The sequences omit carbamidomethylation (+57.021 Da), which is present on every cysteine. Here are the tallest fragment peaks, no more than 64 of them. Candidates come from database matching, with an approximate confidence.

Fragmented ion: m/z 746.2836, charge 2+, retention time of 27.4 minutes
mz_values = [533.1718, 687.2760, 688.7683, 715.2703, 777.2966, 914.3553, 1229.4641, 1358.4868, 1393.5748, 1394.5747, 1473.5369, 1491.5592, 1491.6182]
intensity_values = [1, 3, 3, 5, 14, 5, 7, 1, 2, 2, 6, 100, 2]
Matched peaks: 533.1718 y3 | 777.2966 y5 | 914.3553 y6 | 1229.4641 y9 | 688.7683 y10²⁺ | 715.2703 b6 | 687.2760 a6 | 1491.5592 p
Ranking:
- DFGEEHPFY[+79.9663]DR (confidence 99%)
Mods: phosphorylation on Y9; Chemical formula: C64H83N16O24P; Matched intensity: 92%; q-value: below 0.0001; Organism: Homo sapiens; Observed mass: 1490.553 Da; Residues whose order the peaks leave open: G3-E5, P7-F8, Y9-R11

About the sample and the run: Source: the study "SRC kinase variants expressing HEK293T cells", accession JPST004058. The origin of the sample is Homo sapiens. Conditions of this sample: strain: HEK293T; material: cell lysate; extract: TiO2 phosphopeptide enrichment. Proteolysis: trypsin.